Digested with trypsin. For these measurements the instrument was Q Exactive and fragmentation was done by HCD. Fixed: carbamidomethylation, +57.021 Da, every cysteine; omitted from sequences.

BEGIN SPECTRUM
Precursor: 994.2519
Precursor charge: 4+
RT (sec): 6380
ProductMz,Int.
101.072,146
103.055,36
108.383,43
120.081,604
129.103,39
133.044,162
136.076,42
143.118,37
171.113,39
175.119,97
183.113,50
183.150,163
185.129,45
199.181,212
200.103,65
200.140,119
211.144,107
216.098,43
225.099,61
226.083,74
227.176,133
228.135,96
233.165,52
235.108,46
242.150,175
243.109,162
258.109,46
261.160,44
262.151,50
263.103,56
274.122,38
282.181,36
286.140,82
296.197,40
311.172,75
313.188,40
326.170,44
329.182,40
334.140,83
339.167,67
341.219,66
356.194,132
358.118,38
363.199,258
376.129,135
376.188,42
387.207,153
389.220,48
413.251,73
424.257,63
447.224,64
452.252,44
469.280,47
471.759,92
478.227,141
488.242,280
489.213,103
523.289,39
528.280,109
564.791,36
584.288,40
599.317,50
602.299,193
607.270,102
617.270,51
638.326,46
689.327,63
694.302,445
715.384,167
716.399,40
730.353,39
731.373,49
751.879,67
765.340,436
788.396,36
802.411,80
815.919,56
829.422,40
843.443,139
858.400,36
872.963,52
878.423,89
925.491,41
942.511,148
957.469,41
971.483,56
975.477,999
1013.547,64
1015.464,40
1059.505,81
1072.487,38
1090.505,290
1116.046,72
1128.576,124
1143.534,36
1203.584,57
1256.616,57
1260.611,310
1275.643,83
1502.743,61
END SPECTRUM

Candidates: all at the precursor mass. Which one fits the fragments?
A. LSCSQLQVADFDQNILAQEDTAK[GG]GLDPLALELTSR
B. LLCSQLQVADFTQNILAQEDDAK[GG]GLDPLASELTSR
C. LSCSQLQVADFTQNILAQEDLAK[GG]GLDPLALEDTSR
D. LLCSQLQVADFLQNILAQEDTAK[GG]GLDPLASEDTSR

D (LLCSQLQVADFLQNILAQEDTAK[GG]GLDPLASEDTSR). b and y ions with a match: 4 for A, 12 for B, 6 for C and 26 for D.

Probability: 0.99
Ion assignments:
175.119 y1
262.151 y2
363.199 y3
478.227 y4
607.270 y5
694.302 y6
765.340 y7
878.423 y8
975.477 y9
488.242 y9++
1090.505 y10
1203.584 y11
1260.611 y12
1502.743 y13
751.879 y13++
1059.505 y19++
1116.046 y20++
227.176 b2
387.207 b3
602.299 b5
715.384 b6
843.443 b7
942.511 b8
1013.547 b9
1128.576 b10
1275.643 b11
957.469 y9-H2O
1072.487 y10-H2O
1015.464 y18-NH3++
584.288 b5-H2O
925.491 b8-NH3
199.181 a2
143.118 int(VA-CO)
171.113 int(VA)
183.150 int(PL-CO)
185.129 int(LA)
200.103 int(AQ)
200.140 int(QV-CO)
211.144 int(PL)
216.098 int(SQ)
228.135 int(QV)
233.165 int(FL-CO)
235.108 int(DF-CO)
242.150 int(QL)
243.109 int(QN)
258.109 int(QE)
261.160 int(FL)
263.103 int(DF)
274.122 int(LC)
282.181 int(PLA)
286.140 int(VAD)
311.172 int(SQL-H2O)
313.188 int(LAQ)
326.170 int(LDP)
329.182 int(SQL)
334.140 int(ADF)
341.219 int(LQV)
356.194 int(LQN)
358.118 int(CSQ-H2O)
376.129 int(CSQ)
376.188 int(DFL)
389.220 int(FLQ)
413.251 int(K[GG]GL)
447.224 int(ADFL)
469.280 int(QLQV)
489.213 int(LCSQ)
528.280 int(K[GG]GLD)
101.072 immonium Q
120.081 immonium F
133.044 immonium C(cam)